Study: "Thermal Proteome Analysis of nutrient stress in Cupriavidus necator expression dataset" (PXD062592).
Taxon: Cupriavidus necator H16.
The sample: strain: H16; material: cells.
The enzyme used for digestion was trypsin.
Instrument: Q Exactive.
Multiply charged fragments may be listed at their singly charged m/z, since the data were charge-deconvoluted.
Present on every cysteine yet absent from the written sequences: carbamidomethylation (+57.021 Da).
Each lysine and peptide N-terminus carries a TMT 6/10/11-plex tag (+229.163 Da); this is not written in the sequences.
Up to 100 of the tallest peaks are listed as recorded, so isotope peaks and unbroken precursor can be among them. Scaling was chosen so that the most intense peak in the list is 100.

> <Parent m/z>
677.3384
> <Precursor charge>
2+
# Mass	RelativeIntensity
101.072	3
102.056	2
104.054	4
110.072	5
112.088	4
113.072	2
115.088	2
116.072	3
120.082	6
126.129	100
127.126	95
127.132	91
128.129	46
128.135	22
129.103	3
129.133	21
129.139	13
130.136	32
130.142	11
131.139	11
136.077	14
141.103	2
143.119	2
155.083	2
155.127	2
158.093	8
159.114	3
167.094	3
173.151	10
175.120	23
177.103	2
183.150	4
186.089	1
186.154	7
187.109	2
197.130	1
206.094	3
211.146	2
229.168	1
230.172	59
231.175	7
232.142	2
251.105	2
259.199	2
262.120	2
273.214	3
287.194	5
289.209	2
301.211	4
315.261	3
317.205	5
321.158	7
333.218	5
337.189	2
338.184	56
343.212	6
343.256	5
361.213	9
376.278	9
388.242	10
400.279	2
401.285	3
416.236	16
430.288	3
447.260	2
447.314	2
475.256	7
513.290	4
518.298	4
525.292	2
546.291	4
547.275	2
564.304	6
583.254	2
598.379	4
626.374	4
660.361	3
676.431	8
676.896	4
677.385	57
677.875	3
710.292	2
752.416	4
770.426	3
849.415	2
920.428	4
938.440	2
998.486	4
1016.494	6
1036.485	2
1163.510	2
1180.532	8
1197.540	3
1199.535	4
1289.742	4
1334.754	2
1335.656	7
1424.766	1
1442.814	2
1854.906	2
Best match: GEPIQM(+15.99)DYR (99%)
PTMs: oxidation on M6
Elemental formula: C55[13C]4H93N14[15N]O19S
Theoretical neutral mass: 1352.6597 Da
Mass error: +1.8 ppm
Cleavages seen: 6 of 8
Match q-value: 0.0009
Source protein: ABC transporter substrate-binding protein (ttg2D, Q0K680)
Location: 145-153
Taxon: Cupriavidus necator
Measured neutral mass: 1352.662 Da
Order taken from the database: Q5-D7
Annotation: reporter (126.129) | reporter (127.126) | reporter (127.132) | cleaved tag (230.172) | y2 (338.184) | reporter (128.129) | reporter (130.136) | y1 (175.120) | reporter (128.135) | reporter (129.133) | b2 (416.236) | imm. Y (136.077) | reporter (129.139) | reporter (130.142) | reporter (131.139) | a2 (388.242) | y1-17 (158.093) | y2-17 (321.158) | cleaved tag isotope (231.175) | b7 (1016.494) | b1 (287.194) | b7-18 (998.486) | imm. R-17 (112.088) | b3 (513.290) | a4 (598.379) | y7-18 (920.428) | imm. M (104.054) | b4 (626.374) | imm. Q (101.072) | imm. E (102.056) | a1 (259.199) | y7 (938.440) | y5-18 (710.292)